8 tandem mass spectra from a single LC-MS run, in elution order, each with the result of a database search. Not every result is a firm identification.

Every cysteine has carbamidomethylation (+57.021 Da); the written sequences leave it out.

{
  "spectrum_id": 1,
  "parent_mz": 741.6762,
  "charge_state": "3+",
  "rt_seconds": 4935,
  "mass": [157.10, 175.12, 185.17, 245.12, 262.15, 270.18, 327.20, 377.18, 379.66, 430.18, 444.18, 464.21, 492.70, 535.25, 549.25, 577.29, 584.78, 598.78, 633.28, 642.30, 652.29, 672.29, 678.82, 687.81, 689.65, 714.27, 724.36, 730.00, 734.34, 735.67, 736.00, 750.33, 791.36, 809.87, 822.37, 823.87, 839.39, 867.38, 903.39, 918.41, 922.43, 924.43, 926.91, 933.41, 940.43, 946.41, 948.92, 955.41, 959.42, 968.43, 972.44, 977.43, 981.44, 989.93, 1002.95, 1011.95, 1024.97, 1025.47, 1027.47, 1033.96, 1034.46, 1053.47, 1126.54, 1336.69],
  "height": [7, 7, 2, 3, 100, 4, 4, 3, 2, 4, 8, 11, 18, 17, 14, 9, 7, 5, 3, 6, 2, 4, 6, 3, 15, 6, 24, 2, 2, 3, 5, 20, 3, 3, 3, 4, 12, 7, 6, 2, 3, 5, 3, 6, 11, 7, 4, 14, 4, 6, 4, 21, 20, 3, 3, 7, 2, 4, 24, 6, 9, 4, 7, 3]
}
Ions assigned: b2 157.10, y1 175.12, y2-NH3 245.12, y2 262.15, b3 270.18, b4 327.20, y3 377.18, y4 464.21, y5 577.29, y18(3+) 689.65, y6 724.36, prec-H2O(3+) 735.67, prec-NH3(3+) 736.00, y7 839.39, y15(2+) 867.38, y8-H2O 922.43, y8 940.43, y16(2+) 948.92, y17-H2O(2+) 968.43, y17(2+) 977.43, y18-H2O(2+) 1024.97, y18-H2O(2+) iso1 1025.47, y9 1027.47, y18(2+) 1033.96, y18(2+) iso1 1034.46, y10 1126.54, y12 1336.69
Plausible peptides:
#1 GVIGYTEEPLVSTDFISDSR plus a calcium ion in place of two protons (+37.947 Da), site not determined (0.90)

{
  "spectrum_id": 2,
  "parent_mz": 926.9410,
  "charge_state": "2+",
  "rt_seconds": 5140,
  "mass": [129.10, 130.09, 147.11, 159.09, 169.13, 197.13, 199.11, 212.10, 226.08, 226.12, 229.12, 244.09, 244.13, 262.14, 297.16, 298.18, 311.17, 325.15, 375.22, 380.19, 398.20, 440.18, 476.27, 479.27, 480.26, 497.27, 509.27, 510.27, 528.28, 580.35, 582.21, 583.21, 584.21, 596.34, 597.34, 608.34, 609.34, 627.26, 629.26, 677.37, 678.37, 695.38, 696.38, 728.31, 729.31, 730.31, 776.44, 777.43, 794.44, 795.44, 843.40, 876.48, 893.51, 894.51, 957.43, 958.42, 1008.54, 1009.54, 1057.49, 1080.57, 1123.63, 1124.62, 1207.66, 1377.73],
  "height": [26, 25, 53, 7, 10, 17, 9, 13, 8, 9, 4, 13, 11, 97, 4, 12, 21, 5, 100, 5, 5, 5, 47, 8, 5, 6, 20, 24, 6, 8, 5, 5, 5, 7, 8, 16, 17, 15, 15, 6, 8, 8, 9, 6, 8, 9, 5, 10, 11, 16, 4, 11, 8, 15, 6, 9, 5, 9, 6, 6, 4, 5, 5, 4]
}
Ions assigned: y1-H2O 129.10, y1-NH3 130.09, y1 147.11, W immonium 159.09, b2-H2O 226.08, b2 244.09, b3-H2O 325.15, b4-H2O 440.18, y9 1080.57
Plausible peptides:
#1 ENVDWEYLEGAW[Oxidation]VVK (0.35)

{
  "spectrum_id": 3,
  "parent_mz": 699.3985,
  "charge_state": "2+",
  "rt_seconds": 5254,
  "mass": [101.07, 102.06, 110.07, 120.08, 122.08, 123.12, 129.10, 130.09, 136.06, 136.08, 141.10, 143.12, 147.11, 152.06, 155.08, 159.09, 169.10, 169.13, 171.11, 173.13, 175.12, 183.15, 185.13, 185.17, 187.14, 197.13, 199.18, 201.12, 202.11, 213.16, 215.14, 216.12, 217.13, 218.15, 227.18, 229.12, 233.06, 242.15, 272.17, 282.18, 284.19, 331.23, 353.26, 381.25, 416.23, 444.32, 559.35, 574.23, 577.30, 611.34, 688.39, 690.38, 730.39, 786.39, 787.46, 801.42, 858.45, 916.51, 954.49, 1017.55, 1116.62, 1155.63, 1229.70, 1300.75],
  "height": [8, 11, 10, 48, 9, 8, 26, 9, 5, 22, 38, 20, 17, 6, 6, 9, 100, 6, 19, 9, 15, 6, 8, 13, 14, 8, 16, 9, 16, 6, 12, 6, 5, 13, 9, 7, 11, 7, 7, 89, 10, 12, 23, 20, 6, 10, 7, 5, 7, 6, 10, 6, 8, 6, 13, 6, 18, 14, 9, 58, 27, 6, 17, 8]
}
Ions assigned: E immonium 102.06, y1-H2O 129.10, y1-NH3 130.09, a2 141.10, y1 147.11, b2 169.10, int AL 185.13, int LV-CO 185.17, int IL-CO 199.18, y2-NH3 201.12, int LV 213.16, y2 218.15, int IL 227.18, int EV 229.12, b3 282.18, y3 331.23, a4 353.26, b4 381.25, y4 444.32, y5 559.35, b6 611.34, y6 688.39, y7 787.46, y8 916.51, b9 954.49, y9 1017.55, y10 1116.62, y11 1229.70, y12 1300.75
Plausible peptides:
#1 PALVTEVEDILAK (0.99)

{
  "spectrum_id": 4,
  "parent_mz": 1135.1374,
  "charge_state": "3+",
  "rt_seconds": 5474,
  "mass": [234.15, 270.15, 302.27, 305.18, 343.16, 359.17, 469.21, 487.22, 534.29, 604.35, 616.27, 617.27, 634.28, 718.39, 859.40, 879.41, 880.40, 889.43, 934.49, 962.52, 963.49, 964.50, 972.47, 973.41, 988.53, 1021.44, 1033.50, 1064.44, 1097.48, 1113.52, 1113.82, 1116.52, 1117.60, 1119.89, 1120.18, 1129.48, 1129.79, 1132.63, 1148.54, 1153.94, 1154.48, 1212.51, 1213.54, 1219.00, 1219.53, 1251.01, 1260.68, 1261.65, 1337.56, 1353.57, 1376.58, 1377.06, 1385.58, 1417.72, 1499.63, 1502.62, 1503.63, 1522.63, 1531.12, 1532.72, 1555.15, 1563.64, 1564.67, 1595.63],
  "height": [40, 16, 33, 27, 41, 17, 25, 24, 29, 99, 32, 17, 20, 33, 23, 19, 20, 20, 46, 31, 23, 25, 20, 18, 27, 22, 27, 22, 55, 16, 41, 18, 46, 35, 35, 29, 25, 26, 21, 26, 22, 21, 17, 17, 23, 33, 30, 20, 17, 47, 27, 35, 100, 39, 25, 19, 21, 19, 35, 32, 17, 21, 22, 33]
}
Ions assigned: y2 234.15, y3 305.18, b3 343.16, int NPF 359.17, b5-H2O 469.21, b5 487.22, y5 534.29, b6-H2O 616.27, b6-NH3 617.27, b6 634.28, y8 879.41, y10 1097.48, prec-NH3(3+) 1129.48, y11 1212.51, y26-CH4SO(2+) 1353.57, y26-H2O(2+) 1376.58, y26-NH3(2+) 1377.06, y26(2+) 1385.58, y28(2+) 1502.62, y29-NH3(2+) 1522.63, y29(2+) 1531.12, y30(2+) 1595.63
Plausible peptides:
#1 NVEGSFPGDFTLGGNPFGSSWDAM[Oxidation]SEETQASK + a calcium ion in place of two protons (+37.947 Da) (site open) (0.40)

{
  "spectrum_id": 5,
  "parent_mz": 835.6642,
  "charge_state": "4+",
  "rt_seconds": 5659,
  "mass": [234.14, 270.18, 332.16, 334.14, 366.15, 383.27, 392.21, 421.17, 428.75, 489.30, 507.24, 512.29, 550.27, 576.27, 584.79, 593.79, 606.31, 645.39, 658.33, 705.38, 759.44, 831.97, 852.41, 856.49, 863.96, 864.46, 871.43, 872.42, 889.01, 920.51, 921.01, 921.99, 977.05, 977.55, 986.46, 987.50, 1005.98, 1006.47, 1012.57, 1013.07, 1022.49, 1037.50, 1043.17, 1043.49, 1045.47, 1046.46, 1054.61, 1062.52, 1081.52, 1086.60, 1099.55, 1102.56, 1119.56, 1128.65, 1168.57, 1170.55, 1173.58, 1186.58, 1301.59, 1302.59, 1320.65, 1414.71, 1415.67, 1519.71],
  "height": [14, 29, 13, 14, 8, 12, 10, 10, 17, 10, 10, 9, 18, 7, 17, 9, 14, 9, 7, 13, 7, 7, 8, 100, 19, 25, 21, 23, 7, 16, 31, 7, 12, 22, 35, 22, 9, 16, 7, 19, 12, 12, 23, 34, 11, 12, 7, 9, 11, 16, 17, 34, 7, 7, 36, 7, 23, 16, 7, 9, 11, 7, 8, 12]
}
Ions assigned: y2 234.14, y4 392.21, y5 507.24, y6 606.31, y7 705.38, y8 852.41, y29(3+) 1043.17, y10 1081.52, y13-CH4SO 1320.65
Plausible peptides:
#1 VINDN[Deamidated]FGIKEALMTTVHAMTATQM[Oxidation]VVDGTSK (0.40)
#2 VIN[Deamidated]DNFGIKEALMTTVHAMTATQM[Oxidation]VVDGTSK (0.35)
#3 VINDNFGIKEALMTTVHAMTATQM[Oxidation]VVDGTSK as its M+1 isotope (0.10)
The extra dalton could be deamidation or an isotope peak.

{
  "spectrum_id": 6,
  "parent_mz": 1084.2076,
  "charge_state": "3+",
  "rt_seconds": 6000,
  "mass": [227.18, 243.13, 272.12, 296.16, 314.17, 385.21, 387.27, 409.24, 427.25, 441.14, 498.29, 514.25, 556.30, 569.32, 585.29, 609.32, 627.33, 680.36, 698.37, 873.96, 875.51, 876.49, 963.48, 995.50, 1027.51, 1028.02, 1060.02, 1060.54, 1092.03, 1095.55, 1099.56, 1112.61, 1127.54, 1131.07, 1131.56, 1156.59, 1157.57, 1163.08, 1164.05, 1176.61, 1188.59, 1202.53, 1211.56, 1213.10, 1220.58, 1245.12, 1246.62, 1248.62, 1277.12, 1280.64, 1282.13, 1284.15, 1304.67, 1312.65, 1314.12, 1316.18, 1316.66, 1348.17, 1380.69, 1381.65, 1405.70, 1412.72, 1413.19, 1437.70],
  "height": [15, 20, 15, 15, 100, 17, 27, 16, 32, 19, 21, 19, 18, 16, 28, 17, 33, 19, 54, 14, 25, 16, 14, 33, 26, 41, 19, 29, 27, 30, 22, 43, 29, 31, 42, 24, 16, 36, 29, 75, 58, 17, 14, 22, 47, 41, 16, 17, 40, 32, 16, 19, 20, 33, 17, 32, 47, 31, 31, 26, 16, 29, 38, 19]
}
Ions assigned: int LL 227.18, int LE 243.13, int EAA 272.12, b3-H2O 296.16, b3 314.17, int LEAA 385.21, y3 387.27, b4-H2O 409.24, b4 427.25, b5 556.30, b6-H2O 609.32, b6 627.33, b7-H2O 680.36, b7 698.37, y7 875.51, y16(2+) 963.48, y18(2+) 1027.51, y18(2+) iso1 1028.02, y19(2+) 1092.03, y20-CH4SO(2+) 1095.55, y10-CH4SO 1112.61, y20(2+) 1127.54, y21-CH4SO(2+) 1131.07, y21(2+) 1163.08, y10 1176.61, y22-CH4SO(2+) 1188.59, y22-H2O(2+) 1211.56, y22(2+) 1220.58, y23-CH4SO(2+) 1245.12, y23(2+) 1277.12, y24-CH4SO(2+) 1280.64, y24(2+) 1312.65, y25(2+) 1348.17
Plausible peptides:
#1 EALLEAALDAAEGADMLM[Dioxidation]VKPGM[Oxidation]PYLDVIR (0.20)
#2 EALLEAALDAAEGADM[Dioxidation]LMVKPGM[Oxidation]PYLDVIR (0.10)
#3 EALLEAALDAAEGADM[Dioxidation]LMVKP[Oxidation]GMPYLDVIR (0.05)
The fragments leave the site open.

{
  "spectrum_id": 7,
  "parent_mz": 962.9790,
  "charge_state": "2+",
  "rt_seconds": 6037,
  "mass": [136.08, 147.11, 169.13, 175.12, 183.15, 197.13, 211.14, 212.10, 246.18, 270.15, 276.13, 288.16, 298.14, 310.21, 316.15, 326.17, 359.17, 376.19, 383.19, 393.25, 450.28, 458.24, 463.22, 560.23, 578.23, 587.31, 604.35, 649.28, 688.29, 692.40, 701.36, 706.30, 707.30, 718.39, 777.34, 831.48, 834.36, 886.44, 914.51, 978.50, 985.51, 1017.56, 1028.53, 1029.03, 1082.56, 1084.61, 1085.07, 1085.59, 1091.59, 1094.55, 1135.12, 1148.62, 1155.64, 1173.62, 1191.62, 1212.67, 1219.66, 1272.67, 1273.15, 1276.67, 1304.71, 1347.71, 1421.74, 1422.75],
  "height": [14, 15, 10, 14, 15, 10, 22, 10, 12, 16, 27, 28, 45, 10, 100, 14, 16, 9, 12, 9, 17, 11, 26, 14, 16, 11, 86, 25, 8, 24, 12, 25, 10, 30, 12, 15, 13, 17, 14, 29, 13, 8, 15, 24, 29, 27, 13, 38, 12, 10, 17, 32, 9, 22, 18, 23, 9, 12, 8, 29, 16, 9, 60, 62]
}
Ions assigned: y1 147.11, int NP 212.10, y2 246.18, a3 288.16, b3-H2O 298.14, b3 316.15, int PNF 359.17, int IFD 376.19, y3 393.25, int PNFV 458.24, b4 463.22, y5-NH3 587.31, y5 604.35, b6 649.28, b7-H2O 688.29, y6-NH3 701.36, b7 706.30, y6 718.39, b8 777.34, y7 831.48, b9 834.36, y8-CH4SO 914.51, y8 978.50, y10-CH4SO 1084.61, y9 1091.59, y10 1148.62, y12-CH4SO 1212.67, y11 1219.66, y12 1276.67, y13 1347.71
Plausible peptides:
#1 [Formyl]-SSIFDAGAGIM[Oxidation]LNPNFVK (0.90)

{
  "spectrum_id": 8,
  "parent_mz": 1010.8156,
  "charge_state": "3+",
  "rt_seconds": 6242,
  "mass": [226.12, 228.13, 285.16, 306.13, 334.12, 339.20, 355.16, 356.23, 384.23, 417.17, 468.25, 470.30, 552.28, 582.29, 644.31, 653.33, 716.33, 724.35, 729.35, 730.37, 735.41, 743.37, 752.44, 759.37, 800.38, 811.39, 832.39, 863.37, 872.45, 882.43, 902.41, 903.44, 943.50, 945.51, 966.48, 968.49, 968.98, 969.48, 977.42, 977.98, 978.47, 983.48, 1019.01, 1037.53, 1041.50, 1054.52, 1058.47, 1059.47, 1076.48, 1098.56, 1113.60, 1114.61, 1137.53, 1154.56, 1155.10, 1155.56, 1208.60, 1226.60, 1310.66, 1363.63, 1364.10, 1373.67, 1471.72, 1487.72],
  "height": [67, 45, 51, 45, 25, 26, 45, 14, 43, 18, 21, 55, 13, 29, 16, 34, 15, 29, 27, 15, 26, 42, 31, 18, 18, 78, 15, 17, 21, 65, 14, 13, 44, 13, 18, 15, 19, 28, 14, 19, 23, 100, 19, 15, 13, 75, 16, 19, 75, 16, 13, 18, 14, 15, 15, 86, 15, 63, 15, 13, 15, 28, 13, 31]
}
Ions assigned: int PQ 226.12, int LN 228.13, a2 306.13, b2 334.12, int PQE 355.16, int PEW[Trp->Kynurenin] 417.17, int PQEL 468.25, y4 552.28, int PQELN 582.29, y5 653.33, y6 724.35, int PQELNF 729.35, int PEW[Trp->Kynurenin]LNV 743.37, y7 811.39, b6 863.37, y8 882.43, y18-H2O(2+) 968.98, y18-H2O(2+) iso1 969.48, b7 977.42, y18(2+) 977.98, y9 983.48, y19-NH3(2+) 1019.01, y10 1054.52, b8-H2O 1058.47, b8-NH3 1059.47, b8 1076.48, y11 1155.56, y12-H2O 1208.60, y12 1226.60, y13 1373.67, y14 1487.72
Plausible peptides:
#1 M[Oxidation]WPEW[Trp->Kynurenin]LNVPQELNFATATASATETFR (0.60)
#2 MW[Oxidation]PEW[Trp->Kynurenin]LNVPQELNFATATASATETFR (0.25)
The fragments leave the site open.

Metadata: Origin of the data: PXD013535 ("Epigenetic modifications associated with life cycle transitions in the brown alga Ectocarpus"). Species sampled: Ectocarpus siliculosus. Conditions of this sample: strain: Ec32; material: histones from isolated nuclei; extract: acid-extracted histones, SDS-PAGE gel band, protease digest. The peptides come from proteins digested with trypsin. Mass spectrometer Q Exactive HF-X, fragmentation HCD.